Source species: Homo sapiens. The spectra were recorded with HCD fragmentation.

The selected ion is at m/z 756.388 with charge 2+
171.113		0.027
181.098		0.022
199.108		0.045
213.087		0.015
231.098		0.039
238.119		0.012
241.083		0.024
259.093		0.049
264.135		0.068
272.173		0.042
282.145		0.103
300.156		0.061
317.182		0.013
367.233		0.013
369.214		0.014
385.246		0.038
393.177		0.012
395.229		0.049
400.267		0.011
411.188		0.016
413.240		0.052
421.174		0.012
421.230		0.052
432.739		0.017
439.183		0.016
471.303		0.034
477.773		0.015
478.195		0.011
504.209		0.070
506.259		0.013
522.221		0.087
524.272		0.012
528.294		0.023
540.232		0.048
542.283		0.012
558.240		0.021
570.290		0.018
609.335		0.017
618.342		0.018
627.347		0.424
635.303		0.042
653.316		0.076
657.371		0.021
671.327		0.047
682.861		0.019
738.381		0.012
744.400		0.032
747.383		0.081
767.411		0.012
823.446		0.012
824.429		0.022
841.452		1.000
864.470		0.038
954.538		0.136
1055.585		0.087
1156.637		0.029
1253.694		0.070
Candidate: EEPTTLPSGEAKPR
Assignment confidence: confident, 99%
Modified residues: none
Theoretical neutral mass: 1510.7627 Da
Bonds covered: 10 of 13
Observed mass: 1510.761 Da
Order taken from the database: G9-E10, P13-R14
Peak identities:
y2: 272.17
y3: 400.27
y4: 471.30
y6: 657.37
y7: 744.40
y8: 841.45
y8²⁺: 421.23
y9: 954.54
y9²⁺: 477.77
y10: 1055.59
y10²⁺: 528.29
y11: 1156.64
y12: 1253.69
y12²⁺: 627.35
b2: 259.09
b5: 558.24
b6: 671.33
y8-H2O: 823.45
y8-NH3: 824.43
y12-H2O²⁺: 618.34
y13-H2O²⁺: 682.86
b2-H2O: 241.08
b4-H2O: 439.18
b5-H2O: 540.23
b6-H2O: 653.32
a2: 231.10
precursor-H2O²⁺: 747.38
int. PT-CO: 171.11
int. PT-H2O: 181.10
int. PT: 199.11
int. PTT-H2O: 282.15
int. PTT: 300.16
int. PTTL: 413.24
int. PSGEAK: 570.29